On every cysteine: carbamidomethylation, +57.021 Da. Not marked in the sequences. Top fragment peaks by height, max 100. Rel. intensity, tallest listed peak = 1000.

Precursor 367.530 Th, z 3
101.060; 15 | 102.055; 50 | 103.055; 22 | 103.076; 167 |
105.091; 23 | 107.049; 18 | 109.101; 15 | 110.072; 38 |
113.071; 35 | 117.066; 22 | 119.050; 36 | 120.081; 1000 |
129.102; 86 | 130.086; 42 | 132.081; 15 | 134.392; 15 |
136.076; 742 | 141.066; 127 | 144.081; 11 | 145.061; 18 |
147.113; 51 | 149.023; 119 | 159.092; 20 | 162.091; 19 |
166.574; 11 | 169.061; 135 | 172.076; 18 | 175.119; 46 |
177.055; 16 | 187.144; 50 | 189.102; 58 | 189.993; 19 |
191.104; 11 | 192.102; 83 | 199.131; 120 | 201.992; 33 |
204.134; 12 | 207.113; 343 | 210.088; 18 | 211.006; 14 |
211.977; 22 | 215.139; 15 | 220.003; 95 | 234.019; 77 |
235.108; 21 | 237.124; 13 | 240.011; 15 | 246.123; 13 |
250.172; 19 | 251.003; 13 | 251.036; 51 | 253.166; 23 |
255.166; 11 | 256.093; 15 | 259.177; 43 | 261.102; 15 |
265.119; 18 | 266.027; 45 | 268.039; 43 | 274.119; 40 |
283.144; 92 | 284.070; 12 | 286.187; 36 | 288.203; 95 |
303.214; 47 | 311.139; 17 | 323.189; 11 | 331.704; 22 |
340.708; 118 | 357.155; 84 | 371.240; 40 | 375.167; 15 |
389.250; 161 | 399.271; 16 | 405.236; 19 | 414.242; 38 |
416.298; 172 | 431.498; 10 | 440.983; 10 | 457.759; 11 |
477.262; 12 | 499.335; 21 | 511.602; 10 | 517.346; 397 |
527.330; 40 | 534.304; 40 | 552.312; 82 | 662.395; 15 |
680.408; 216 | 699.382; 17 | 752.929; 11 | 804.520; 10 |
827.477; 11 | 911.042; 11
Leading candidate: EGSFYTLRK, 99%
PTMs: none | Molecular formula: C50H77N13O15
Fragment assignments:
120.08,immonium F
136.08,immonium Y
517.35,y4
207.11,int. SF-CO
680.41,y5
416.30,y3
169.06,b2-H2O
340.71,y5++
283.14,int. FY-CO
129.10,y1-H2O
147.11,y1
102.06,a1
187.14,int. TL-CO
303.21,y2
259.18,y4++
130.09,y1-NH3
534.30,int. YTLR
371.24,int. TLR
414.24,y6++
286.19,y2-NH3
117.07,int. GS-CO
331.70,y5-H2O++
235.11,int. SF
499.34,y4-H2O
250.17,y4-H2O++
405.24,y6-H2O++
145.06,int. GS
265.12,int. YT
311.14,int. FY
399.27,y3-NH3
662.40,y5-H2O
256.09,b3-H2O
215.14,int. TL
237.12,int. YT-CO
477.26,y8-H2O++
827.48,y6
457.76,y7++

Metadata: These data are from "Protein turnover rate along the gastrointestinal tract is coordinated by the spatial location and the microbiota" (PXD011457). Sample organism: Mus musculus. Recorded for this sample: fraction: SAX fraction pH 3. Enzymatic digestion was performed using trypsin. Fragmentation was carried out by HCD.